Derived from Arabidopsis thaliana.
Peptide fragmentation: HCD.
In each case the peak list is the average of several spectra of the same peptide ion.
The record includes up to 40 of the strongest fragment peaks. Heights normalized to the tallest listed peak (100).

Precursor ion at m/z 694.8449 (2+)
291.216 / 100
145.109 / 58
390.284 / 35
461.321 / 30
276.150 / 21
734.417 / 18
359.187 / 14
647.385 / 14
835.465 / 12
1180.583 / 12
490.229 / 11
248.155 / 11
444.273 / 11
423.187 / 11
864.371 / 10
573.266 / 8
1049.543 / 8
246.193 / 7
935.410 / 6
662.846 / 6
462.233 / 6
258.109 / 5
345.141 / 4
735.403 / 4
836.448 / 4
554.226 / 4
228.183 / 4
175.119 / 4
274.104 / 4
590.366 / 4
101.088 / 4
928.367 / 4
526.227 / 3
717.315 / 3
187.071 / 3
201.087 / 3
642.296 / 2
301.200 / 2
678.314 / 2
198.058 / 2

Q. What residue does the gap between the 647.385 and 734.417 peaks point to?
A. The gap comes to 87.032. The residue that fits is serine (S), residue mass 87.032.

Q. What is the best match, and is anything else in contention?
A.
  [+144.1021]-MM[+15.9949]MTSGEAVK[+144.1021] | 90%
  [+144.1021]-MMM[+15.9949]TSGEAVK[+144.1021] | 5%
The fragments leave the site open.

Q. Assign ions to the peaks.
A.
m/z 145.109: whole tag
m/z 187.071: GE internal
m/z 201.087: EA internal
m/z 248.155: a(1)
m/z 258.109: GEA internal
m/z 274.104: SGE internal
m/z 276.150: b(1)
m/z 291.216: y(1)
m/z 345.141: SGEA internal
m/z 359.187: b(2)-CH4SO
m/z 390.284: y(2)
m/z 423.187: b(2)
m/z 461.321: y(3)
m/z 490.229: b(3)-CH4SO
m/z 526.227: a(3)
m/z 554.226: b(3)
m/z 590.366: y(4)
m/z 647.385: y(5)
m/z 662.846: parent-CH4SO^2+
m/z 678.314: b(5)-CH4SO
m/z 734.417: y(6)
m/z 835.465: y(7)
m/z 864.371: b(7)-CH4SO
m/z 928.367: b(7)
m/z 935.410: b(8)-CH4SO
m/z 1049.543: y(9)-CH4SO

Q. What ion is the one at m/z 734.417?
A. The ion y(6) accounts for m/z 734.417: the last 6 residues (SGEAVK), charge 1+.